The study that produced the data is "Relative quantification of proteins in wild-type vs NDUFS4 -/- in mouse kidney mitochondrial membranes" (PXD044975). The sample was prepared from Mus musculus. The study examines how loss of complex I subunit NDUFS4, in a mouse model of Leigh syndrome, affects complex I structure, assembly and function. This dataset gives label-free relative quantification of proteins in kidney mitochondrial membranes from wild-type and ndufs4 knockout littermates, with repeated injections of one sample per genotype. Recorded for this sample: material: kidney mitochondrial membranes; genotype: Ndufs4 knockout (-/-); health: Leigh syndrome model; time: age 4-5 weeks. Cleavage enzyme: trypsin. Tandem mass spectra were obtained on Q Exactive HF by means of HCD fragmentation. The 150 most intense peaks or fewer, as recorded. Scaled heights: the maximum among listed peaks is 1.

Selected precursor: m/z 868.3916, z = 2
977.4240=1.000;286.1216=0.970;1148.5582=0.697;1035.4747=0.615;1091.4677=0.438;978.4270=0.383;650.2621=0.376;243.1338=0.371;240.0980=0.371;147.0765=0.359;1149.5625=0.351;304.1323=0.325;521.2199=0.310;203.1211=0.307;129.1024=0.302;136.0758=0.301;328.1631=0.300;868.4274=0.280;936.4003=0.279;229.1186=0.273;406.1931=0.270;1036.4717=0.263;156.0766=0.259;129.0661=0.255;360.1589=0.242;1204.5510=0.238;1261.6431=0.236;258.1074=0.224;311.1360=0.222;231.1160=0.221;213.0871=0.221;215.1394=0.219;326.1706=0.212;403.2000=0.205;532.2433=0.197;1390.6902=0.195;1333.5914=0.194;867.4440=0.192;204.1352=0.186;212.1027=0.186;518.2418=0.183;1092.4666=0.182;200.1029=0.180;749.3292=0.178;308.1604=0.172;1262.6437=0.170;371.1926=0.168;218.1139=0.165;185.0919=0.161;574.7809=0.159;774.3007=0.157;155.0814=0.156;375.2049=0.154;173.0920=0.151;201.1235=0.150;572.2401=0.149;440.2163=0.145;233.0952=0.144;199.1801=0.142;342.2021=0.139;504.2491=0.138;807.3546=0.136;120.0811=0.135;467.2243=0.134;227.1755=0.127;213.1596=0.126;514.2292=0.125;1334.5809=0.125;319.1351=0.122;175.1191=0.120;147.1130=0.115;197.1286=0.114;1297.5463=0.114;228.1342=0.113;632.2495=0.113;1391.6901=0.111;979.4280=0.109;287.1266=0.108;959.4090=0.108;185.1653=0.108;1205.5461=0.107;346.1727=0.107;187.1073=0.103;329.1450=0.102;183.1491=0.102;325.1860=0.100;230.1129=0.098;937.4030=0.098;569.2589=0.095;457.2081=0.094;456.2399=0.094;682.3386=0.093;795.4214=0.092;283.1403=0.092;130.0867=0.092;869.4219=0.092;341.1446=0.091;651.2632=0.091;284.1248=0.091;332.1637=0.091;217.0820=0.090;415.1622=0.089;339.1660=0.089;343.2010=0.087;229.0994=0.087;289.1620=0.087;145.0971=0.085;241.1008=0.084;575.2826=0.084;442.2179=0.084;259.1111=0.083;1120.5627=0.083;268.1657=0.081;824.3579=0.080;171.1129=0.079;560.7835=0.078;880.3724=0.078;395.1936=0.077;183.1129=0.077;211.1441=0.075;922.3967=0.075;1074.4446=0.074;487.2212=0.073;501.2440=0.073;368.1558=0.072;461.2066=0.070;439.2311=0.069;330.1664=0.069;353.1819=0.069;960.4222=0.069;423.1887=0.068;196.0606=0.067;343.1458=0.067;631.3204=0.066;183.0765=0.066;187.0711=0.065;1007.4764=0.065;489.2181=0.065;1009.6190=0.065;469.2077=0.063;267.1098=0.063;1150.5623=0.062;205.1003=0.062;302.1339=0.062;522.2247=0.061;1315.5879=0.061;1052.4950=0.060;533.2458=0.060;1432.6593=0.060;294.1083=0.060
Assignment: ATMVEINPMVEDSDGK
Confidence: fairly high, 90%
Calculated monoisotopic mass: 1734.7804 Da; Cleavages seen: 13 of 15; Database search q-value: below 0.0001; Source protein: Succinate--CoA ligase [ADP-forming] subunit beta, mitochondrial (Sucla2, Q9Z2I9); Residues: 252-267; Precursor neutral mass: 1734.769 Da; Cleavage: one end was not made by the enzyme; Stretches of unproven order: A1-T2, S13-D14
Assignments: y9+ = 977.4240 | b3-H2O+ = 286.1216 | y10+ = 1091.4677 | y9+ iso1 = 978.4270 | y6+ = 650.2621 | b3+ = 304.1323 | y5+ = 521.2199 | y1-H2O+ = 129.1024 | y4+ = 406.1931 | int(MVE) = 360.1589 | y11+ = 1204.5510 | b4+ = 403.2000 | b5+ = 532.2433 | y12+ = 1333.5914 | y2+ = 204.1352 | y10+ iso1 = 1092.4666 | y7+ = 749.3292 | b2-H2O+ = 155.0814 | a4+ = 375.2049 | b2+ = 173.0920 | int(PMVED) = 572.2401 | int(VEI) = 342.2021 | a5+ = 504.2491 | b5-H2O+ = 514.2292 | y1+ = 147.1130 | y6-H2O+ = 632.2495 | y9+ iso2 = 979.4280 | b3-H2O+ iso1 = 287.1266 | y9-H2O+ = 959.4090 | y11+ iso1 = 1205.5461 | y2-NH3+ = 187.1073 | int(INP) = 325.1860 | int(PMVE) = 457.2081 | y1-NH3+ = 130.0867 | y6+ iso1 = 651.2632 | int(TMV) = 332.1637 | a2+ = 145.0971 | y15-NH3++ = 824.3579 | y8+ = 880.3724 | y10-NH3+ = 1074.4446 | int(TMVE) = 461.2066 | int(NPM) = 343.1458 | y9++ = 489.2181 | y3-NH3+ = 302.1339 | y5+ iso1 = 522.2247 | y12-H2O+ = 1315.5879 | b5+ iso1 = 533.2458 | y13+ = 1432.6593